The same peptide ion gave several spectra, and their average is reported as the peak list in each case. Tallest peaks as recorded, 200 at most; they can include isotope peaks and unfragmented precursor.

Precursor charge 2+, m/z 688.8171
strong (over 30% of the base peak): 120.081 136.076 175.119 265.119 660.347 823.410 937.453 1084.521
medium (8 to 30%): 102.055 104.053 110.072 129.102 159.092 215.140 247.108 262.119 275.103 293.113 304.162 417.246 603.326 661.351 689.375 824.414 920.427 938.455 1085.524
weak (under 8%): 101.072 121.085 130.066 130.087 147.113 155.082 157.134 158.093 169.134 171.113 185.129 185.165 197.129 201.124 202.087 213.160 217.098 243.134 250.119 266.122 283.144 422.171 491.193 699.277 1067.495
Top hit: EYFNYGWLER
Chance of being right: 99%
Chemical formula: C66H85N15O18; Theoretical neutral mass: 1375.6197 Da; Bond coverage: 8 of 9; From protein: Anhydro-N-acetylmuramic acid kinase (anmK, P77570); Location: 244-253; Taxon: Escherichia coli
Annotated peaks:
m/z 175.119: y1
m/z 304.162: y2
m/z 417.246: y3
m/z 603.326: y4
m/z 660.347: y5
m/z 823.410: y6
m/z 937.453: y7
m/z 1084.521: y8
m/z 293.113: b2
m/z 158.093: y1-NH3
m/z 920.427: y7-NH3
m/z 1067.495: y8-NH3
m/z 275.103: b2-H2O
m/z 422.171: b3-H2O
m/z 699.277: b5-H2O
m/z 102.055: a1
m/z 265.119: a2
m/z 215.140: int(LE-CO)
m/z 243.134: int(LE)
m/z 262.119: int(FN)
m/z 120.081: imm(F)
m/z 136.076: imm(Y)
m/z 159.092: imm(W)
m/z 121.085: imm(F) 13C
m/z 266.122: a2 13C
m/z 661.351: y5 13C
m/z 824.414: y6 13C
m/z 938.455: y7 13C
m/z 1085.524: y8 13C

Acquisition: Source species: Escherichia coli. Fragmented by HCD.